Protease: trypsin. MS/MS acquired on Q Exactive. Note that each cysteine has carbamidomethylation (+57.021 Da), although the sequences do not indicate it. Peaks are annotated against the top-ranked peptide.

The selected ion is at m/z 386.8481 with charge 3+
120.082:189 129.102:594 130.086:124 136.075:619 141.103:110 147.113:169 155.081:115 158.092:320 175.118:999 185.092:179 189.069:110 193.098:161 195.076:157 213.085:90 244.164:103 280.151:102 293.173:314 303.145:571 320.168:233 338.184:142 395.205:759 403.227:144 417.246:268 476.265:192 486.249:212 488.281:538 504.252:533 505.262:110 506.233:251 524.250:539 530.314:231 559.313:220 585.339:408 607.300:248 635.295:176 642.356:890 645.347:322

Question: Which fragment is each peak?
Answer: 136.08 = immonium Y, 158.09 = y1-NH3, 175.12 = y1, 185.09 = internal-PS, 303.15 = b2-NH3, 320.17 = b2, 338.18 = y2, 395.21 = y3, 486.25 = b4-H2O, 504.25 = b4, 506.23 = y4-H2O, 524.25 = y4, 607.30 = a5, 635.30 = b5

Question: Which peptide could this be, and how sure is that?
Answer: YRPSMEGYR, 0.99

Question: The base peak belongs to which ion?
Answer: For m/z 175.118, the assignment is y1: the last residue (R), charge 1+.

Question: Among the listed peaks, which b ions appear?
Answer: b2, b4 and b5.

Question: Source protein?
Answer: Catenin delta 1 (Ctnnd1, A0ABK0LIE1), residues 241 to 249.

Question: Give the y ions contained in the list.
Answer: y1, y2, y3 and y4.